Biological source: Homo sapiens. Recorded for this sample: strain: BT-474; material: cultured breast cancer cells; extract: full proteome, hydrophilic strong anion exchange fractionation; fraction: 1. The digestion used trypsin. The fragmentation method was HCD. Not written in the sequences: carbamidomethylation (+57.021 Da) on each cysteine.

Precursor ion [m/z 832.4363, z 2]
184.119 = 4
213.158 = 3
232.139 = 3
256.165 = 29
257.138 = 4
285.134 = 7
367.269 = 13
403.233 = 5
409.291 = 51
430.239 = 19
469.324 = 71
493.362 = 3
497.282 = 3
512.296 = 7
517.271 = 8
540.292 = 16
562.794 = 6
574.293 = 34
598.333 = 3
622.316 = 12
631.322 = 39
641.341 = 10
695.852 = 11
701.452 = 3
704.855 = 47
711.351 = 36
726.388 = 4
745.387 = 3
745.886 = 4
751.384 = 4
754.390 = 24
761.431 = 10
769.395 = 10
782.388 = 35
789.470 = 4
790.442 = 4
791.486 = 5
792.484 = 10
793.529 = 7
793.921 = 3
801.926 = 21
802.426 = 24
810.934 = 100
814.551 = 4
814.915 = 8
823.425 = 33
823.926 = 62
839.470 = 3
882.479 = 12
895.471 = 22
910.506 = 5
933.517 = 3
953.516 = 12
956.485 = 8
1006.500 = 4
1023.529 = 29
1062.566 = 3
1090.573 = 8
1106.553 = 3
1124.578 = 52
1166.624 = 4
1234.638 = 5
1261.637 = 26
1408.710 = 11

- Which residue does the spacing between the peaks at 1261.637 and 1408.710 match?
  The observed gap, 147.073, agrees with the residue mass of phenylalanine (F), 147.068.

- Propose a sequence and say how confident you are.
  1. [Carbamyl]-LVFHTQLAHGSPTGR (99%)

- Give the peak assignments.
  232.139 y2 | 430.239 y4 | 517.271 y5 | 574.293 y6 | 711.351 y7 | 782.388 y8 | 895.471 y9 | 1023.529 y10 | 1124.578 y11 | 562.794 y11++ | 1261.637 y12 | 631.322 y12++ | 1408.710 y13 | 704.855 y13++ | 754.390 y14++ | 256.165 b2 | 403.233 b3 | 540.292 b4 | 641.341 b5 | 769.395 b6 | 882.479 b7 | 953.516 b8 | 1090.573 b9 | 1234.638 b11 | 1006.500 y10-NH3 | 622.316 y12-H2O++ | 695.852 y13-H2O++ | 751.384 b6-H2O | 512.296 a4 | 823.425 parent-H2O++ | 823.926 parent-NH3++ | 257.138 internal FH-CO | 285.134 internal FH

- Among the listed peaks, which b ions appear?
  b2, b3, b4, b5, b6, b7, b8, b9 and b11.